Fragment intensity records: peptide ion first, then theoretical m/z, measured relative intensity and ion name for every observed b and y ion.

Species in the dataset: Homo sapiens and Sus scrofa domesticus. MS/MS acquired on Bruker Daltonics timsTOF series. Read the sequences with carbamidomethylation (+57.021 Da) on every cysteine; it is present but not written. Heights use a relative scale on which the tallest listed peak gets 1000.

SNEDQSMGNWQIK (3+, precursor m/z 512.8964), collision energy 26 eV
745.399 / 1000 y6; 438.723 / 747 y7++; 331.125 / 544 b3; 574.210 / 538 b5; 661.242 / 500 b6; 446.152 / 494 b4;
388.255 / 437 y3; 574.335 / 374 y4; 876.440 / 329 y7; 963.472 / 279 y8; 688.378 / 234 y5

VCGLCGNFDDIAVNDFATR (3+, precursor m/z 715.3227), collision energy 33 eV
430.212 / 1000 b4; 260.106 / 795 b2; 347.204 / 754 y3; 761.307 / 746 b7; 723.342 / 738 y6; 893.448 / 713 y8;
494.272 / 500 y4; 609.299 / 475 y5; 822.410 / 459 y7; 914.420 / 459 y16++; 317.128 / 451 b3; 1006.532 / 443 y9;
647.264 / 426 b6; 590.242 / 377 b5; 1138.429 / 344 b10; 1322.550 / 262 b12; 908.375 / 82 b8

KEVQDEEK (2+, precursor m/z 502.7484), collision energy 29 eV
405.198 / 1000 y3; 520.225 / 688 y4; 357.213 / 613 b3; 876.395 / 602 y7; 729.341 / 591 b6; 648.284 / 398 y5;
600.299 / 355 b5; 858.384 / 333 b7; 747.352 / 258 y6